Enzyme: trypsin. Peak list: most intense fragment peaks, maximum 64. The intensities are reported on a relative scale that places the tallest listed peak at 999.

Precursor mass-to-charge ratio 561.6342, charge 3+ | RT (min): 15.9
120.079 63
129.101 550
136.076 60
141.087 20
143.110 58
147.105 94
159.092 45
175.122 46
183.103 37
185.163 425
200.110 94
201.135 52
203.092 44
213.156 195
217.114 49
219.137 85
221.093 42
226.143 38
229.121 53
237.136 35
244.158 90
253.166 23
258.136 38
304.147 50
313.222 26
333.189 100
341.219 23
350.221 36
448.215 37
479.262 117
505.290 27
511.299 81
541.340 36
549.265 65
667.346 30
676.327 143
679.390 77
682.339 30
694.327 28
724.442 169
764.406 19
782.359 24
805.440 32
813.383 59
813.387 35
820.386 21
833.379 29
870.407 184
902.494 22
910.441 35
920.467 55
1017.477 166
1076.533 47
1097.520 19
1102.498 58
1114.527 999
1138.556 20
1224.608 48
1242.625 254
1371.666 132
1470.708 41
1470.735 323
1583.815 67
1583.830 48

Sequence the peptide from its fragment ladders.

Precursor neutral mass is 1681.881 Da (m/z 561.6342, charge state 3+).

Beginning at water plus a proton (19.018), read the y ions from the C-terminus:
y1 175.122: +156.104 = R
y3 333.189: +158.067 = a gap, perhaps A + S, or G + T
y4 448.215: +115.026 = D
y6 676.327: +228.112 = a gap, perhaps D + L/I, or E + V, or M + P
y7 813.383: +137.056 = H
y8 870.407: +57.024 = G
y9 1017.477: +147.070 = F
y10 1114.527: +97.050 = P
y11 1242.625: +128.098 = K
y12 1371.666: +129.041 = E
y13 1470.735: +99.069 = V
y14 1583.815: +113.080 = L/I
Interval from the last y ion to the full peptide (MH+): 99.07 = V

Result: VLVEKPFGH(228.112 Da)D(158.067 Da)R, incomplete where a mass is shown. L stands for leucine or isoleucine, which have the same mass.

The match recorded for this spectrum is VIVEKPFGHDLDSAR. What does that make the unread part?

The gap of 228.112 is DL, calculated 228.111.
The gap of 158.067 is SA, calculated 158.069.
Whole peptide: calculated 1681.879 Da, measured 1681.881.

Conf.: 0.99
Fragment ions: 120.079: immonium F; 175.122: y1; 185.163: a2; 229.121: internal VE; 333.189: y3; 448.215: y4; 667.346: b12-NH3^2; 676.327: y6; 813.383: y7; 870.407: y8; 1017.477: y9; 1114.527: y10; 1224.608: y11-H2O; 1242.625: y11; 1371.666: y12; 1470.735: y13; 1583.815: y14